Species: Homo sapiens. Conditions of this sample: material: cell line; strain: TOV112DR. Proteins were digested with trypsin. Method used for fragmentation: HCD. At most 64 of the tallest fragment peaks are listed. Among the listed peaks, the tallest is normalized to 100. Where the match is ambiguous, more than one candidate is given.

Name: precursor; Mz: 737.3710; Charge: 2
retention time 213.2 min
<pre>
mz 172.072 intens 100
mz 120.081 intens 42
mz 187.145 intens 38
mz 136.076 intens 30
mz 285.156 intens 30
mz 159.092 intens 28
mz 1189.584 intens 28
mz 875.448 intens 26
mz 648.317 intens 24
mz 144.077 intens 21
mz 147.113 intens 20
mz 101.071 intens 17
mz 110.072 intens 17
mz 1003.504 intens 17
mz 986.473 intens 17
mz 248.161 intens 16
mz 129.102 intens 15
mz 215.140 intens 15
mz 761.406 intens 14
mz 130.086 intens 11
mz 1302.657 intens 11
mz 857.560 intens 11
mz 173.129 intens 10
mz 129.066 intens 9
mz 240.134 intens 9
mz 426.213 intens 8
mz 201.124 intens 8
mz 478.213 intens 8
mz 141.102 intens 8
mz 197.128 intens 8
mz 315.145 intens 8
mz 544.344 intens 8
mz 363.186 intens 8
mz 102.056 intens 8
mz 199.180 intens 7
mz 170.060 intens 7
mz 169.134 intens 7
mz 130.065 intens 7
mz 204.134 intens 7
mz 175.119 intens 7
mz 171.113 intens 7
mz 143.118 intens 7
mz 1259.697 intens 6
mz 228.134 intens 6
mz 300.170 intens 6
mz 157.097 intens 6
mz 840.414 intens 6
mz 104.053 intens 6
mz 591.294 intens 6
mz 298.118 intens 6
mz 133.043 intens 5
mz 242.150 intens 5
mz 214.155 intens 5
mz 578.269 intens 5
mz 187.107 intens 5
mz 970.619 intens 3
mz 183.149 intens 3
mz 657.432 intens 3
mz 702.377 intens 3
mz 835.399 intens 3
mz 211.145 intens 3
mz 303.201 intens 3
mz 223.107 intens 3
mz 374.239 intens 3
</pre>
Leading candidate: [Carbamyl]-QIWQNLGLDDTK, probability 0.99
Modifications: carbamylation on the N-terminus | Molecular formula: C64H100N18O22 | Precursor error: +1.0 ppm | Explained intensity: 56% | Bond coverage: 11 of 11 | Protein match: Alanine--tRNA ligase, cytoplasmic (AARS1, P49588) | Taxon: Homo sapiens | Observed mass: 1472.727 Da
Ions assigned:
imm Q 101.071
y1-H2O 129.102
y1-NH3 130.086
int(LG-CO) 143.118
a1 144.077
y1 147.113
imm W 159.092
int(LG) 171.113
b1 172.072
int(NL) 228.134
y2 248.161
b2 285.156
int(IW) 300.170
int(WQ) 315.145
y3 363.186
y4 478.213
y5 591.294
y6 648.317
y7 761.406
y8 875.448
y9-NH3 986.473
y9 1003.504
y10 1189.584
y11 1302.657